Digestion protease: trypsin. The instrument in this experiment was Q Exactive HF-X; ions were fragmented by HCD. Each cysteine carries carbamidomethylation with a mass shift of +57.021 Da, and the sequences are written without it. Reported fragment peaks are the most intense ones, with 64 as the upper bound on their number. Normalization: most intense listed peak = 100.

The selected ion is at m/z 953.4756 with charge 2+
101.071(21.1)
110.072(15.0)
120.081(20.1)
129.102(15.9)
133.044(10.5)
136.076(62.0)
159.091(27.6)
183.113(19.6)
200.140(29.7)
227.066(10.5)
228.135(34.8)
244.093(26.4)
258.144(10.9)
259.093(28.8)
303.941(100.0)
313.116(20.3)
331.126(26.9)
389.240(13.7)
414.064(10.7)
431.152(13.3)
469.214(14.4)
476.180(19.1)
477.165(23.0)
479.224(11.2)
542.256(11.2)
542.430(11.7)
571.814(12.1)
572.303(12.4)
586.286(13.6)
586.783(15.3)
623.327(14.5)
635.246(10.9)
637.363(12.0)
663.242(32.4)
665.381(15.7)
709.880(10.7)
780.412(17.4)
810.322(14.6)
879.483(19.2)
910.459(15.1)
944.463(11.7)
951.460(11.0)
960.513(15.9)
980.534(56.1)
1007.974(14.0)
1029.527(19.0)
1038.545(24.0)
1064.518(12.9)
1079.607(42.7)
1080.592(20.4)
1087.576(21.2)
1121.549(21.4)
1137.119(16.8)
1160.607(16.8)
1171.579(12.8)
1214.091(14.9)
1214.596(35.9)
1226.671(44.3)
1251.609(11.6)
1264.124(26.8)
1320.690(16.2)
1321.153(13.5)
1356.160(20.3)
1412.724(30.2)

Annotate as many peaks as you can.
y3 = 389.240, y5 = 665.381, y6 = 780.412, y7 = 879.483, y8 = 980.534, y9 = 1079.607, y10 = 1226.671, b2 = 244.093, b3 = 331.126, y1-H2O = 129.102, y2-H2O = 258.144, b2-NH3 = 227.066, b3-H2O = 313.116, b4-H2O = 476.180, b4-NH3 = 477.165, b5-NH3 = 663.242, b6-NH3 = 810.322, a1 = 101.071, precursor-H2O^2 = 944.463, immonium F = 120.081, immonium Y = 136.076, immonium W = 159.091

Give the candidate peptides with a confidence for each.
QDSYWFVTVDYLLEK [90%]

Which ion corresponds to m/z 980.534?
At m/z 980.534 the ion is y8, which denotes the last 8 residues (TVDYLLEK), charge 1+.

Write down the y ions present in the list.
y3, y5, y6, y7, y8, y9 and y10.

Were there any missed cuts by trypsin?
Missed cleavages: none.

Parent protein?
Adenosine 5'-monophosphoramidase HINT3 (Hint3, Q9CPS6), residues 148 to 162 (other genes whose proteins hold it: 1).